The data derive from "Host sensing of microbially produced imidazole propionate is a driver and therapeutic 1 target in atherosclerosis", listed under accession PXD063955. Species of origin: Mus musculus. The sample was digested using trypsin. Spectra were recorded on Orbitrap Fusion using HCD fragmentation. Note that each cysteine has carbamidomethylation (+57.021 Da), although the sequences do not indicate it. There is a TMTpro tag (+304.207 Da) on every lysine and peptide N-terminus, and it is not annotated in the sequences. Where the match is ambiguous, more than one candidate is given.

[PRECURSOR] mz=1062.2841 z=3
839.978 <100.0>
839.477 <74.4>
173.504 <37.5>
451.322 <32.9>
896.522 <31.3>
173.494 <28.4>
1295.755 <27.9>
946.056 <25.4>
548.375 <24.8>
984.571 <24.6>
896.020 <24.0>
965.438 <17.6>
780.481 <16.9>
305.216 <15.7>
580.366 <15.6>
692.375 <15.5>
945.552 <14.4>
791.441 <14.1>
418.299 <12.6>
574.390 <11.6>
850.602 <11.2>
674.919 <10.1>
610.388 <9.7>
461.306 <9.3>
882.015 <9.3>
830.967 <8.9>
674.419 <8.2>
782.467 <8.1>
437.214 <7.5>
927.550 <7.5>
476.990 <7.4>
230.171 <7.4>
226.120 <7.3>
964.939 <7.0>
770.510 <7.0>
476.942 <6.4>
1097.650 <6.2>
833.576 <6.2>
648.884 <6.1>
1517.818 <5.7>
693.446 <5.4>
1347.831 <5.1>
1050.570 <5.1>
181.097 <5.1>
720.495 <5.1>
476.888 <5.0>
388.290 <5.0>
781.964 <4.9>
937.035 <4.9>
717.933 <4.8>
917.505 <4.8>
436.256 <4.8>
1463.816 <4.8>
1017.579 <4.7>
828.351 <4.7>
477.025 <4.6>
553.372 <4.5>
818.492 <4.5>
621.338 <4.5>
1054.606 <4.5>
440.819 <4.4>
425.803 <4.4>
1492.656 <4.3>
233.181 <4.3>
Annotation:
- b10²⁺ isotope, 839.978
- b10²⁺, 839.477
- y1, 451.322
- b11²⁺ isotope, 896.522
- y9, 1295.755
- b12²⁺ isotope, 946.056
- y6, 984.571
- b11²⁺, 896.020
- y4, 780.481
- whole tag, 305.216
- y2, 580.366
- b12²⁺, 945.552
- b1, 418.299
- b2, 850.602
- b7²⁺ isotope, 674.919
- b6²⁺, 610.388
- b10-NH3²⁺, 830.967
- b7²⁺, 674.419
- b9²⁺ isotope, 782.467
- y5, 927.550
- y7, 1097.650
- b2-NH3, 833.576
- y3, 693.446
- b7, 1347.831
- b9²⁺, 781.964
- b12-NH3²⁺, 937.035
- b8²⁺, 717.933
- b2²⁺, 425.803
Hits:
1) LKPSNAQSQDIVPTIGFSIEK	firm
Calculated monoisotopic mass: 3183.8325 Da
Mass error: -0.6 ppm
Explained intensity: 62%
Bonds covered: 16 of 20
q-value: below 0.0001
Neutral mass: 3183.830 Da
Residues the ladder does not order: P3-A6, P13-T14